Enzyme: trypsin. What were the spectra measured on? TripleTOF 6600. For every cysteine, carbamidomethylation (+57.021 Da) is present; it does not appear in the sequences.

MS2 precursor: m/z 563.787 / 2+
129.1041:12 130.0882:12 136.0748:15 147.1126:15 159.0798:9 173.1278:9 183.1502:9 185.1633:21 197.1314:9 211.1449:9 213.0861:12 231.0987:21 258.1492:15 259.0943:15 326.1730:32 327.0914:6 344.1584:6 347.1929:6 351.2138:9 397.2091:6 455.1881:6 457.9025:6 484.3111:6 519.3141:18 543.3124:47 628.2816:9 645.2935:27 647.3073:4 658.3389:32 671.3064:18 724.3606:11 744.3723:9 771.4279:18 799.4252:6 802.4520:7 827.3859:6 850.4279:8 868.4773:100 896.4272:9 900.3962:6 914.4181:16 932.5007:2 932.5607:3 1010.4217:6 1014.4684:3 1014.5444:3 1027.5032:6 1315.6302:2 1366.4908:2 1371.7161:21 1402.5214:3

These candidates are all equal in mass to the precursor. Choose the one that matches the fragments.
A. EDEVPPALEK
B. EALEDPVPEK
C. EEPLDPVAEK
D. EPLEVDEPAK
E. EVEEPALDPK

The answer is EEPLDPVAEK, option C.

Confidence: secure
Fragment ions:
m/z 130.0882: y1-NH3
m/z 147.1126: y1
m/z 183.1502: internal PL-CO
m/z 211.1449: internal PL
m/z 213.0861: internal DP
m/z 231.0987: a2
m/z 258.1492: y2-H2O
m/z 259.0943: b2
m/z 326.1730: internal PLD
m/z 347.1929: y3
m/z 397.2091: internal PVAE
m/z 543.3124: y5
m/z 658.3389: y6
m/z 771.4279: y7
m/z 868.4773: y8